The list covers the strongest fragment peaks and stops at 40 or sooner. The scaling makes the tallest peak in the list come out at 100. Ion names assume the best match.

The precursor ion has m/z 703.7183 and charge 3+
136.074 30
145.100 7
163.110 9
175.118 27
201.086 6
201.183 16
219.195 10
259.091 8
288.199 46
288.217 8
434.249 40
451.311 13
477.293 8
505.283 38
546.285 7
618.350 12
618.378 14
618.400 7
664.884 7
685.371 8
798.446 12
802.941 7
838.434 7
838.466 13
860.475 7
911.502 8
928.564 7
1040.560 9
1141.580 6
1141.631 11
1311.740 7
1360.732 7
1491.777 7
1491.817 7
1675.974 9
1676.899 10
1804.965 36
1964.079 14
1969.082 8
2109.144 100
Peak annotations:
y1 +R: 175.118
y2 +I: 288.199
y4 +EE: 546.285
y7 +ILR: 928.564
y11(2+): 664.884
y12 +Y: 1491.817
y13(2+) +I: 802.941
b1 +(itraq8)-E: 434.249
b2 +A: 505.283
b3 +I: 618.378
b5 +YG: 838.466
b13(2+): 911.502
y5-NH3: 685.371
y6-NH3: 798.446
y8-NH3: 1040.560
y9-NH3: 1141.631
y11-NH3: 1311.740
b13-NH3: 1804.965
a2: 477.293
int EE: 259.091
immonium Y: 136.074
Potential peptides: {"(itraq8)-EAIYGLTEILREEIR": "confident"}
Modified residues: an iTRAQ 8-plex tag on the N-terminus; Chemical formula: C87[13C]7H157N24[15N]O29; Theoretical neutral mass: 2108.1784 Da; Intensity explained: 57%; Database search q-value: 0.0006; Residues whose order the peaks leave open: L6-E8, I9-R11

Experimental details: The specimen is from Arachis hypogaea. Sample details: run type: fraction series; material: shell; extract: high-pH reversed-phase peptide fraction; itraq channels: mixed treatment conditions. The digesting enzyme was trypsin. The instrument was TripleTOF 5600.